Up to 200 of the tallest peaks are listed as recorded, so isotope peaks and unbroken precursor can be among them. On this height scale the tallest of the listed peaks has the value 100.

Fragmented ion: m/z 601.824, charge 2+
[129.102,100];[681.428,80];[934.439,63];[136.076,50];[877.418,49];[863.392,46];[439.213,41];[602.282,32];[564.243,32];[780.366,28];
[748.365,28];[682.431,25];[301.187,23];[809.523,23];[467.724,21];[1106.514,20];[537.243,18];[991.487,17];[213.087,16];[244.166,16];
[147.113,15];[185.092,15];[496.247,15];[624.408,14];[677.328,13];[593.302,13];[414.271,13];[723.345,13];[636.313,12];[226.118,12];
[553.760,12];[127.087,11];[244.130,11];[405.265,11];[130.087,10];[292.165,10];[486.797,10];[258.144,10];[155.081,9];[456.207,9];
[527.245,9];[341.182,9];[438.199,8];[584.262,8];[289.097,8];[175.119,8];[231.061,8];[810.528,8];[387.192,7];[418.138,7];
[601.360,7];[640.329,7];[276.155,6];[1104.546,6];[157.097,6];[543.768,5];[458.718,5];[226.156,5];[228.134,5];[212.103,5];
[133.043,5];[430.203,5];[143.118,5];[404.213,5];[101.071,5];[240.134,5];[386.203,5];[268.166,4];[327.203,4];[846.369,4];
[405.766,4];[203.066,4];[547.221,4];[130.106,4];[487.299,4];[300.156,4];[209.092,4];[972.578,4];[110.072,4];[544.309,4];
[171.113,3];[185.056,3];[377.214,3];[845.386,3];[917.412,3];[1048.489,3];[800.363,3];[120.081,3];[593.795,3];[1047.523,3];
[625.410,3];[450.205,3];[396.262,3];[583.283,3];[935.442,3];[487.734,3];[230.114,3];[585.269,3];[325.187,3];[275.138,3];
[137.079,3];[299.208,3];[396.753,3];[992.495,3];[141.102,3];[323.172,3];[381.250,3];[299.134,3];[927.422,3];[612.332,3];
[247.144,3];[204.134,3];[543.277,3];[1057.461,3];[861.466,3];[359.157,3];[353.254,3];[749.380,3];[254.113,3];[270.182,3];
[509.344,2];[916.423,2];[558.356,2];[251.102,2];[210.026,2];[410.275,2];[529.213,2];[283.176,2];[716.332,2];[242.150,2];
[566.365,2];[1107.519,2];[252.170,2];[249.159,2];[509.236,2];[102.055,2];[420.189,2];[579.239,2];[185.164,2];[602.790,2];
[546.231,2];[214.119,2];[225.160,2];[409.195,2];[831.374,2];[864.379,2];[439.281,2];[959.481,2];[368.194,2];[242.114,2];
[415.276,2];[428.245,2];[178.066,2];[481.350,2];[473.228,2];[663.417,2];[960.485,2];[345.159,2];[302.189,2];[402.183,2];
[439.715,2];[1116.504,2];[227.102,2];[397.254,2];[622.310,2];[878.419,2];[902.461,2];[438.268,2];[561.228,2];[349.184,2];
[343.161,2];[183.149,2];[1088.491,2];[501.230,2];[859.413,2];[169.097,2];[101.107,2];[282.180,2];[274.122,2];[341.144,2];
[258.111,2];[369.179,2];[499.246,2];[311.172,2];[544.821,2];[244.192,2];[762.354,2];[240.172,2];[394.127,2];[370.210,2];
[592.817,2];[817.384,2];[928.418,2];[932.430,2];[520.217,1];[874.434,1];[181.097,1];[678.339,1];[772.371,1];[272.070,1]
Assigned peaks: y1-H2O 129.102 | y7 681.428 | Y immonium 136.076 | y7 13C 682.431 | y3 301.187 | y8 809.523 | y2 244.166 | y1 147.113 | y6 624.408 | y4 414.271 | y8^2 405.265 | y1-NH3 130.087 | y9^2 486.797 | b2 231.061 | y8 13C 810.528 | y2-H2O 226.156 | int. GPI 268.166 | y8^2 13C 405.766 | a2 203.066 | y1-H2O 13C 130.106 | y9^2 13C 487.299 | y9 972.578 | y10^2 544.309 | y6 13C 625.410 | y4-H2O 396.262 | Y immonium 13C 137.079 | y8-NH3^2 396.753 | int. GPIL 381.250 | y3-H2O 283.176 | b5 579.239 | b9 959.481 | y4 13C 415.276 | b9 13C 960.485 | y3 13C 302.189 | y8-NH3^2 13C 397.254 | b8 902.461 | b5-H2O 561.228 | int. YKG 349.184 | K immonium 101.107 | b3 394.127 | prec-H2O^2 592.817
Proposed peptide: DDYKGPILGPK
Chance of being right: 99%
Mods: none
Molecular formula: C55H87N13O17
Calculated mass: 1201.6343 Da
Bonds covered: 9 of 10
Observed mass: 1201.633 Da
Order taken from the database: P6-I7
Probably mixed in: VGIGPGSVC[Carbamidomethyl]TTR/2 at m/z 602.31, with b2 157.097 | y1 175.119 | b3 270.182 | b4 327.203 | y3 377.214 | y4 537.243 | y5 636.313 | y6 723.345 | y7 780.366 | y8 877.418 | y9 934.439 | y10 1047.523 | y11 1104.546

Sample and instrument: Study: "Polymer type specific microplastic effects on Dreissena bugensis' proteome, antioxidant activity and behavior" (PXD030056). Species of origin: Dreissena rostriformis bugensis. The sample: material: digestive gland. Proteins were subjected to digestion with trypsin. Mass spectrometer used: Q Exactive HF-X.